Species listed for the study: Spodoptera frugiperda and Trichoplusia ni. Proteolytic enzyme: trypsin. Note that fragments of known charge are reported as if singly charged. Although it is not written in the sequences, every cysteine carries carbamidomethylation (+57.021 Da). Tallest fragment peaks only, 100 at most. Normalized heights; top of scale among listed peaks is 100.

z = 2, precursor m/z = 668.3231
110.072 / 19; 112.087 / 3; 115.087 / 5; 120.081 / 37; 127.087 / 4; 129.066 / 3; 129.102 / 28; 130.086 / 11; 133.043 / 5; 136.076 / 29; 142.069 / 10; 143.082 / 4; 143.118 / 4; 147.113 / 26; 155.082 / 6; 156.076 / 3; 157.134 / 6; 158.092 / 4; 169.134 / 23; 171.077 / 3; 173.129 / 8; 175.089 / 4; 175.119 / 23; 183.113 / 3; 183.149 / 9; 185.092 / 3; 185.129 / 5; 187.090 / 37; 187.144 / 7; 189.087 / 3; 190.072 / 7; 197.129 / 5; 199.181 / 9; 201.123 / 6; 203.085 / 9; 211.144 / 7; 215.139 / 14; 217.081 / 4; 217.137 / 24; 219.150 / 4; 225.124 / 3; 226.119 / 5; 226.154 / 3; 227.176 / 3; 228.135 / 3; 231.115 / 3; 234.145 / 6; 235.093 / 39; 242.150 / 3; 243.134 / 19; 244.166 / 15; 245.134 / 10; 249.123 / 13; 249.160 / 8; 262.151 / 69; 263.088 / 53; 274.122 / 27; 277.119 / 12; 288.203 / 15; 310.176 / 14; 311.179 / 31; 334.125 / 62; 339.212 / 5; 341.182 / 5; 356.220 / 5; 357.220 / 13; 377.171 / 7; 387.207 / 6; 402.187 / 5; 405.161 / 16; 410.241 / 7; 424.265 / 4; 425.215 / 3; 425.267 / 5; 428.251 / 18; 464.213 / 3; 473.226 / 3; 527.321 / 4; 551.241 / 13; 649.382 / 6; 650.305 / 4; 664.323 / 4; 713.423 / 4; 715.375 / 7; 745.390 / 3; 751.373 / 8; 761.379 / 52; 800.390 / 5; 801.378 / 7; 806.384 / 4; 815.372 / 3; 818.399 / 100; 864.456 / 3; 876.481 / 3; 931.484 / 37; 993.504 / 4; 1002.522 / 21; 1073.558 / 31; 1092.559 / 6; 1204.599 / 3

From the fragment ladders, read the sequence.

The uncharged mass of the precursor at m/z 668.3231 (2+) is 1334.632 Da.

y ladder, read from the C-terminal end, beginning with water plus a proton (19.018):
y1 175.119: +156.101 = R
y2 262.151: +87.032 = S
y4 464.213: +202.062 = a mass that would fit A + M, or D + S
y5 551.241: +87.028 = S
y6 664.323: +113.082 = L/I
y7 761.379: +97.056 = P
y8 818.399: +57.020 = G
y9 931.484: +113.085 = L/I
y10 1002.522: +71.038 = A
y11 1073.558: +71.036 = A
y12 1204.599: +131.041 = M
Delta (MH+ - last y): 131.04 = M

From the N-terminus, the b series, with one proton (1.007) as its origin:
b2 263.088: +262.081 = a mass that would fit D + F, or D + M(+15.99), or M + M
b3 334.125: +71.037 = A
b4 405.161: +71.036 = A

Partial sequence: MMAALGPLS{202.062}SR. Read L as L or I.

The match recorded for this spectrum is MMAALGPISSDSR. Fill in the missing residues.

SD weighs 202.059, for the gap of 202.062.
Its calculated mass is 1334.632 Da, and the precursor gives 1334.632.

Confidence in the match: 0.99
Identified fragments:
112.087,immonium R-NH3
115.087,internal AA-CO
127.087,internal GP-CO
143.082,internal AA
155.082,internal GP
157.134,internal AL-CO
158.092,y1-NH3
173.129,internal IS-CO
175.089,internal MA-CO
175.119,y1
183.113,internal IS-H2O
183.149,internal PI-CO
185.129,internal AL
201.123,internal IS
203.085,internal MA
211.144,internal PI
235.093,a2
242.150,internal ALG
262.151,y2
263.088,b2
274.122,internal MAA
334.125,b3
387.207,internal MAAL
405.161,b4
464.213,y4
551.241,y5
664.323,y6
761.379,y7
800.390,y8-H2O
801.378,y8-NH3
818.399,y8
931.484,y9
1002.522,y10
1073.558,y11
1204.599,y12